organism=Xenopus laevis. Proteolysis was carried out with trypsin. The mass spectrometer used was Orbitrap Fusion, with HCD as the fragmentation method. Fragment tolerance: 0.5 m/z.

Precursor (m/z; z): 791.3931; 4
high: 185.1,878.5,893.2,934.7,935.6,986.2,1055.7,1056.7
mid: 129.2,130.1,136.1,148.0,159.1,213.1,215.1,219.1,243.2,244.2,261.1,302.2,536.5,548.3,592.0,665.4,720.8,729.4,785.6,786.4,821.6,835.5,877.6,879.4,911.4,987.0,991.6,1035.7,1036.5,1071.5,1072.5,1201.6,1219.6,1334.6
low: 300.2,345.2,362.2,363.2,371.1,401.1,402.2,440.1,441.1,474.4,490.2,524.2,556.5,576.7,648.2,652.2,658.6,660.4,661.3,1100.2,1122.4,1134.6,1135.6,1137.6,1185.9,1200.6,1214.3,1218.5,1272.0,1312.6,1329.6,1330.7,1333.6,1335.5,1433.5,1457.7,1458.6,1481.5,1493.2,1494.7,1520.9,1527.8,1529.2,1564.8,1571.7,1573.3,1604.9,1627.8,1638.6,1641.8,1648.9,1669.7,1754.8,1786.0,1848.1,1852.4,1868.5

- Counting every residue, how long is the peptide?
  Length: 28 residues.

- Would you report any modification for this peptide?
  None.

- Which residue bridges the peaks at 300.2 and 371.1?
  The peaks are 70.9 apart, matching alanine (A) with residue mass 71.0.

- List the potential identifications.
  1. LVSASYDGTAQVWDVLQEEPLSNYRGHK: almost certain

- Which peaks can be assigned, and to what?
  Y immonium	136.1
W immonium	159.1
a2	185.1
b2	213.1
b3	300.2
b4	371.1
b5-H2O	440.1
y9 2+	536.5
y5	660.4
y11 2+	665.4
y12 2+	729.4
y14 2+	835.5
y15 2+	893.2
y16 2+	986.2
y17 2+	1035.7
y9	1071.5
y9 13C	1072.5
y10	1200.6
y21 2+	1214.3
y22 2+	1272.0
y11-NH3	1312.6
y11	1329.6
y11 13C	1330.7
b24 2+	1333.6
y12	1457.7
y14	1669.7

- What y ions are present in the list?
  y5, y9, y10, y11, y12, y14, y15, y16, y17, y21 and y22.

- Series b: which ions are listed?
  b2, b3, b4 and b24.

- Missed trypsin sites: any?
  1 in total, after R25.